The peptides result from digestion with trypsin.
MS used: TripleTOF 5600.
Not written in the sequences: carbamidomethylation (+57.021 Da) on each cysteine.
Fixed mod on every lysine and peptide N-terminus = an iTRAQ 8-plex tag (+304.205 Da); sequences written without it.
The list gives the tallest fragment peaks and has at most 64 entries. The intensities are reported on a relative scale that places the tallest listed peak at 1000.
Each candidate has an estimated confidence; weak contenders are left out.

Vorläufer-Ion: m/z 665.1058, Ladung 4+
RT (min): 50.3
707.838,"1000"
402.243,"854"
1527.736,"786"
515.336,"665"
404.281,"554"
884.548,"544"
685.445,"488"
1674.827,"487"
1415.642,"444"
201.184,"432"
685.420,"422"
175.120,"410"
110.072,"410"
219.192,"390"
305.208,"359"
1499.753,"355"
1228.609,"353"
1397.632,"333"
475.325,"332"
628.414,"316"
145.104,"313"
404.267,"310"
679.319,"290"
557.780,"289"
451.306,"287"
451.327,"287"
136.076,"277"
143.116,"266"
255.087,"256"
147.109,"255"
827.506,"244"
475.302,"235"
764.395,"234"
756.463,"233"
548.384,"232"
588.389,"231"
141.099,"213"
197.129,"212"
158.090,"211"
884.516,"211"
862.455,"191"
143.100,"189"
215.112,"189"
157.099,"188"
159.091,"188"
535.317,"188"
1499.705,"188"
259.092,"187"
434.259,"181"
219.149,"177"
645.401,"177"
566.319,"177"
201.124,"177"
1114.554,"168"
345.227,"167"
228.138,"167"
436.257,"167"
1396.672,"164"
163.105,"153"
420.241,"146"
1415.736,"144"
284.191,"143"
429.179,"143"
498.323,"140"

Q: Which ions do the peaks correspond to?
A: 110.072 = imm(H), 158.090 = y_1-NH3, 175.120 = y_1, 215.112 = y_2-NH3, 345.227 = y_3, 402.243 = y_4, 404.281 = b_1, 434.259 = y_10-NH3++, 475.325 = b_2, 515.336 = y_5, 557.780 = b_8++, 628.414 = y_6, 679.319 = b_10++, 685.445 = y_7, 707.838 = b_11++, 756.463 = y_8, 827.506 = y_9, 884.516 = y_10, 1114.554 = b_8, 1228.609 = b_9, 1396.672 = b_11-H2O, 1397.632 = b_11-NH3, 1499.753 = a_12, 1527.736 = b_12, 1674.827 = b_13

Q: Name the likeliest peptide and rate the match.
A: VALGCGHDNEGLFVGAAGLLGLGR
Confidence: 99%
Runners-up: n/a

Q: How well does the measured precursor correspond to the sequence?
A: Since the calculated m/z is 665.1088, the error works out to -4.6 ppm.

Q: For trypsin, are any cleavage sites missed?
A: Missed cleavages: none.

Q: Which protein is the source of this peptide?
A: Peptidase A1 domain-containing protein (Ahy_B06g081477, A0A444YLF2), residues 252 to 275 (other genes whose proteins hold it: 3).